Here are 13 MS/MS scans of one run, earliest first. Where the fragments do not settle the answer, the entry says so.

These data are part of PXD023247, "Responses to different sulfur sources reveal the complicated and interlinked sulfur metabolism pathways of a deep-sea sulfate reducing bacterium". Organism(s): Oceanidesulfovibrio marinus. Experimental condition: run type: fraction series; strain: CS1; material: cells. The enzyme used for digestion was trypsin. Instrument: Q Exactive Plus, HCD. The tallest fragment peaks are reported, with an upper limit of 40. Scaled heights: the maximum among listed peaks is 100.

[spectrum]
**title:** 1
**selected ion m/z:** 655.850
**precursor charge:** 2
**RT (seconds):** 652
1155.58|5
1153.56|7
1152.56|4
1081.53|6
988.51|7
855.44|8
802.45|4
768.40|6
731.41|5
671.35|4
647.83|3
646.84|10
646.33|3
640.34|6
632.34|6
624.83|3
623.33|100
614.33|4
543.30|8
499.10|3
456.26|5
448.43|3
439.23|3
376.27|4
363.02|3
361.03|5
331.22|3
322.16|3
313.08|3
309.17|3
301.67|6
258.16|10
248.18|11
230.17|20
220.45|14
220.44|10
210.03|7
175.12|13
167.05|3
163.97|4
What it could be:
* (+229.16)-PSEQPSPPSR (confidence 99%)
Share of listed intensity explained: 23%; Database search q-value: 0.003
Peak identities:
y1	175.12
y4	456.26
y6	640.34
b3	543.30
b4	671.35
b6	855.44
y4-NH3	439.23
parent-H2O²⁺	646.84
whole tag	230.17

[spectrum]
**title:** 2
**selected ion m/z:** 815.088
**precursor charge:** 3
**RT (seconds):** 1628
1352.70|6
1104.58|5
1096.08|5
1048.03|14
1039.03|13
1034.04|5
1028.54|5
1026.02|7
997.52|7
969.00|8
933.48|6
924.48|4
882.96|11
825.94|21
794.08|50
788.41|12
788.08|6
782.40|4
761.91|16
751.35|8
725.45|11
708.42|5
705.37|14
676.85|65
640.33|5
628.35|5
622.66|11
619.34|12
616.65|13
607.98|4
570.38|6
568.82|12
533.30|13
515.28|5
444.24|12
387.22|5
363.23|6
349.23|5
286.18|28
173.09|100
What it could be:
* (+229.16)-REPIPNEATNGLQNTAGTLAM(+15.99) (confidence 60%)
Peak identities:
b4	725.45
b4²⁺	363.23
b7²⁺	533.30
b8²⁺	568.82
b9²⁺	619.34
y2-CH4SO	173.09
y3-CH4SO	286.18
y4-CH4SO	387.22
y5-CH4SO	444.24
y6-CH4SO	515.28
y11-CH4SO	1028.54
b4-NH3	708.42
b15-NH3²⁺	924.48
b18-NH3²⁺	1039.03

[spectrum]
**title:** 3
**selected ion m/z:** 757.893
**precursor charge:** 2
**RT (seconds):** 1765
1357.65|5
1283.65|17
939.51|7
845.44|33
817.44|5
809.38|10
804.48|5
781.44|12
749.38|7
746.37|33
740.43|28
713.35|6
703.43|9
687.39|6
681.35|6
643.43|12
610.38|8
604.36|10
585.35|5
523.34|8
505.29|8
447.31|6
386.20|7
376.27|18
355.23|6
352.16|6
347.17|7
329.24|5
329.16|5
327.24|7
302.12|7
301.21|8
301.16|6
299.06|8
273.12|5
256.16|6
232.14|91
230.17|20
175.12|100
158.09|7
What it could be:
* (+229.16)-AGFVVTSYNN(+0.98)GR (confidence 99%)
Share of listed intensity explained: 52%; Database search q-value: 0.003
Peak identities:
y1	175.12
y2	232.14
y3	347.17
b1	301.21
b3	505.29
b4	604.36
b5	703.43
b6	804.48
b10	1283.65
y1-NH3	158.09
y3-H2O	329.16
parent-NH3²⁺	749.38
whole tag	230.17

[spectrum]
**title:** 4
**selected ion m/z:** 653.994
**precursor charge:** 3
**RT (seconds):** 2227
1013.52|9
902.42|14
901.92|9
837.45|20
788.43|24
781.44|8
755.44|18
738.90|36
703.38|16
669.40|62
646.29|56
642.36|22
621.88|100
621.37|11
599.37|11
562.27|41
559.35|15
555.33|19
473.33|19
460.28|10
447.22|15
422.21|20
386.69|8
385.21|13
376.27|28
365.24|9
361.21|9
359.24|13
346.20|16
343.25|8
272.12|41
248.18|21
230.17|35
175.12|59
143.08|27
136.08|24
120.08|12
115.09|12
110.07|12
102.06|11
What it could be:
* (+229.16)-MVVYDTESDPNVALR, carrying a sodium ion in place of a proton (+21.982 Da) at an undetermined site (confidence 90%)
Peak identities:
y1	175.12
y3	359.24
y6	669.40
y10²⁺	562.27
b1	361.21
b2	460.28
b3	559.35
immonium Y	136.08
whole tag	230.17

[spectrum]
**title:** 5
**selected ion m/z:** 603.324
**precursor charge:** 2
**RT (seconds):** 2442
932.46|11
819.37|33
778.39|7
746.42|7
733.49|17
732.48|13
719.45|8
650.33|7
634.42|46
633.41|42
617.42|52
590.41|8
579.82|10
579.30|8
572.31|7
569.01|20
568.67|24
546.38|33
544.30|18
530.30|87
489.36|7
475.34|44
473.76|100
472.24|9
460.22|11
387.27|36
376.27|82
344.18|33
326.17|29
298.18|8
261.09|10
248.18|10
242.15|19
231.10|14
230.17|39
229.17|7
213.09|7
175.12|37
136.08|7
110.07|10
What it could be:
* (+229.16)-DDMLDLVR (confidence 30%)
Peak identities:
y1	175.12
y3	387.27
y6	746.42
b2	460.22
b5	819.37
b6	932.46
whole tag	230.17

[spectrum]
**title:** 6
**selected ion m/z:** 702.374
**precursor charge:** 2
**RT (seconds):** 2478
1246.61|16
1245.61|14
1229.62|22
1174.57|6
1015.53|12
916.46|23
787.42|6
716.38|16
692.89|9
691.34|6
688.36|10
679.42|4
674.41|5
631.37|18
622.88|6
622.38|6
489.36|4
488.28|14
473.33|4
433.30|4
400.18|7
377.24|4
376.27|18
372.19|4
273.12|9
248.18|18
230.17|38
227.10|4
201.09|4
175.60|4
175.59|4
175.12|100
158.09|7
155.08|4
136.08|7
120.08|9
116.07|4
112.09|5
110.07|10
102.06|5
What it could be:
* (+229.16)-FD(-18.01)IEAEVVDR (confidence 50%)
* (+229.16)-FDIE(-18.01)AEVVDR (confidence 40%)
Same sequence; the site is what is uncertain.
Organism: Oceanidesulfovibrio marinus
Peak identities (first sequence):
y1	175.12
y4	488.28
y6	688.36
b1	377.24
b4	716.38
b5	787.42
b6	916.46
b7	1015.53
b9	1229.62
y1-NH3	158.09
y2-NH3	273.12
y3-NH3	372.19
int(EA)	201.09
immonium E	102.06
immonium R-NH3	112.09
immonium F	120.08
whole tag	230.17

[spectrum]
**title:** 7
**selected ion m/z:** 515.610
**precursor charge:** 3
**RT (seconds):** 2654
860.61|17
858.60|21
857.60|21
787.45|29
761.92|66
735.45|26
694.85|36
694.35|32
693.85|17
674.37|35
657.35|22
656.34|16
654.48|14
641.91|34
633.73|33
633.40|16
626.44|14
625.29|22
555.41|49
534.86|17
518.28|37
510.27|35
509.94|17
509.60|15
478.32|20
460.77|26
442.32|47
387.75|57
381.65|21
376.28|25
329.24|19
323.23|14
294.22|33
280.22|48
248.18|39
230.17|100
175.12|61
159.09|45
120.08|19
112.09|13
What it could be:
* (+229.16)-VLIVEDDFTSR with a sodium ion in place of a proton (+21.982 Da); the site is not settled (confidence 90%)
Organism: Oceanidesulfovibrio marinus
Peak identities:
y1	175.12
y4	510.27
y5	625.29
y6²⁺	381.65
b1	329.24
b2	442.32
b3	555.41
b4	654.48
parent-H2O³⁺	509.60
immonium R-NH3	112.09
immonium F	120.08
whole tag	230.17
parent-H2O³⁺ iso1	509.94

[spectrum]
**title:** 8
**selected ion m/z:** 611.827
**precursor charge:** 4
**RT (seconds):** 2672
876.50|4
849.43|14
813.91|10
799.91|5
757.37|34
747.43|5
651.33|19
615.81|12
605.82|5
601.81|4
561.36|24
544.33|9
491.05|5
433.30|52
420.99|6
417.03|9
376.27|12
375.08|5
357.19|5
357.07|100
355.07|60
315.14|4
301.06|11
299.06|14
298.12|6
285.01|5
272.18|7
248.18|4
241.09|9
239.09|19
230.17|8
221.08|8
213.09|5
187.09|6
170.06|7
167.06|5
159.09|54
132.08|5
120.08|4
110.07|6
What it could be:
* (+229.16)-IFATVDHGC(+57.02)APDIAWQGK(+229.16) (confidence 99%)
Share of listed intensity explained: 47%; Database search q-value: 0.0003
Peak identities:
y1	376.27
y2	433.30
y4	747.43
b3	561.36
b6	876.50
b9²⁺	615.81
b10²⁺	651.33
b12²⁺	757.37
b13²⁺	813.91
b14²⁺	849.43
y3-NH3	544.33
int(PD)	213.09
int(WQ)	315.14
immonium H	110.07
immonium F	120.08
immonium W	159.09
whole tag	230.17

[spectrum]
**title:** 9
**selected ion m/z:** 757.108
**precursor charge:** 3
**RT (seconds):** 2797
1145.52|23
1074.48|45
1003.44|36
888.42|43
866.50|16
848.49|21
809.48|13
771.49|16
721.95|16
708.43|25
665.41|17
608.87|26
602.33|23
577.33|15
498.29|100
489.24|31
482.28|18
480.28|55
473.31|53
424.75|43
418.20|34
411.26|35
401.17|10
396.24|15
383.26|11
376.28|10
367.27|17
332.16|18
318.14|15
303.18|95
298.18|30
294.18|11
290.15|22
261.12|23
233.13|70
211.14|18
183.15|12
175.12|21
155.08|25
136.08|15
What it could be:
* VGDEVEVVILGVDPDK(+229.16)K(+229.16) (confidence 90%)
Share of listed intensity explained: 14%; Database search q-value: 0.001; Organism: Oceanidesulfovibrio marinus
Peak identities:
y1	376.28
y2²⁺	367.27
y4²⁺	473.31
y7²⁺	608.87
y8²⁺	665.41
y9²⁺	721.95
y10²⁺	771.49
b4	401.17

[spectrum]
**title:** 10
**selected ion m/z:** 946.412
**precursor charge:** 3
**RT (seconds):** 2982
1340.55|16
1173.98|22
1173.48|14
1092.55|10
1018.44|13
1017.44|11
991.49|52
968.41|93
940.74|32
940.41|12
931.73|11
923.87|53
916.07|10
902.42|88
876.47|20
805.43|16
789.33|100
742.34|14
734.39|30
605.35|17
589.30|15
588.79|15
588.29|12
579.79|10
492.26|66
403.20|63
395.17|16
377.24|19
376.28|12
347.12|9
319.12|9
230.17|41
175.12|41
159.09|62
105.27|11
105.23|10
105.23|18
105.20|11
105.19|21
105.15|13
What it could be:
* (+229.16)-FDIEAADTTQC(+57.02)WMDIPC(+57.02)EGGNR and a sodium ion in place of a proton (+21.982 Da), position not fixed by the fragments (confidence 90%)
Organism: Oceanidesulfovibrio marinus
Peak identities:
y1	175.12
y4	403.20
y7	789.33
y7²⁺	395.17
y8	902.42
y15²⁺	923.87
y20²⁺	1173.48
b1	377.24
b2	492.26
b3	605.35
b4	734.39
b5	805.43
b6	876.47
b7	991.49
b8	1092.55
parent-H2O³⁺	940.41
parent-NH3³⁺	940.74
int(C(+57.02)W-CO)	319.12
int(C(+57.02)W)	347.12
immonium W	159.09
whole tag	230.17
y20²⁺ iso1	1173.98

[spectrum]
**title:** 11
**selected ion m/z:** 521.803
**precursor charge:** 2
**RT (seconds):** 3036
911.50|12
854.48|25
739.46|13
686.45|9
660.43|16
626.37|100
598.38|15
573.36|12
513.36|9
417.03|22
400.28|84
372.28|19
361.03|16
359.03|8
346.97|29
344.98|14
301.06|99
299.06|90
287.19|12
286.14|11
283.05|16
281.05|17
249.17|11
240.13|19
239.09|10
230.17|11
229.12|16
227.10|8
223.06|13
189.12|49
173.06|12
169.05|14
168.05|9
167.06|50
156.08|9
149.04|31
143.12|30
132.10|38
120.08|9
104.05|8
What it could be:
* (+229.16)-GLPELDGL (confidence 99%)
Share of listed intensity explained: 39%; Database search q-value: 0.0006; Organism: Oceanidesulfovibrio marinus
Peak identities:
y1	132.10
y2	189.12
b1	287.19
b2	400.28
b4	626.37
b5	739.46
b6	854.48
b7	911.50
y3-H2O	286.14
a2	372.28
a4	598.38
whole tag	230.17

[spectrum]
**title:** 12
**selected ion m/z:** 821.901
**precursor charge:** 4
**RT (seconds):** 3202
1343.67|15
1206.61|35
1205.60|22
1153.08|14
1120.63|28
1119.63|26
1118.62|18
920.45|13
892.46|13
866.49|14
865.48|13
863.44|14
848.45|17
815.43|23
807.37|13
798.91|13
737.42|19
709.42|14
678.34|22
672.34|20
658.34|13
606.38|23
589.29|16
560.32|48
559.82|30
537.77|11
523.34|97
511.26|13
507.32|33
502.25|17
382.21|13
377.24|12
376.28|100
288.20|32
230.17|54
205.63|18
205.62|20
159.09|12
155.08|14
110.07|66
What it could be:
* (+229.16)-GFEDELTATGIEGAVSDPINM(+15.99)GFVAN(+0.98)DIR (confidence 55%)
Peak identities:
y2	288.20
y5	589.29
y8	892.46
b4	678.34
b5	807.37
b6	920.45
whole tag	230.17

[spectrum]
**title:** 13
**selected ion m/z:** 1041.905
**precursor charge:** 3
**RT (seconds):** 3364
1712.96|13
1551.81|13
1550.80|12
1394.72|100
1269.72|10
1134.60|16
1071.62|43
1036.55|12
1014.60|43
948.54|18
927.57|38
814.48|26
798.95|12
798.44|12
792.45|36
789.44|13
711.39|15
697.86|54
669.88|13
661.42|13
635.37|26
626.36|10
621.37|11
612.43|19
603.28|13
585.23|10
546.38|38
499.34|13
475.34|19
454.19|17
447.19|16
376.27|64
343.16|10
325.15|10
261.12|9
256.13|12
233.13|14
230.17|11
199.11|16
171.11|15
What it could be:
* (+229.16)-IGVISDLSGP(+15.99)TSTVGVPYGEGVMDAVK(+229.16) selected as M+1 (confidence 80%)
* (+229.16)-IGVISDLSGPTSTVGVP(+15.99)YGEGVMDAVK(+229.16) selected as M+1 (confidence 10%)
Same sequence; the site is what is uncertain.
Peak identities (first sequence):
y1	376.27
y2	475.34
y3	546.38
y5	792.45
y7	948.54
y9	1134.60
y11	1394.72
y11²⁺	697.86
y13	1550.80
b3	499.34
b4	612.43
b6	814.48
b7	927.57
b8	1014.60
b9	1071.62
int(AV)	171.11
int(PY-CO)	233.13
int(PY)	261.12
int(GEGV)	343.16
int(PYGE)	447.19
int(PYGEGV)	603.28
whole tag	230.17
y13 iso1	1551.81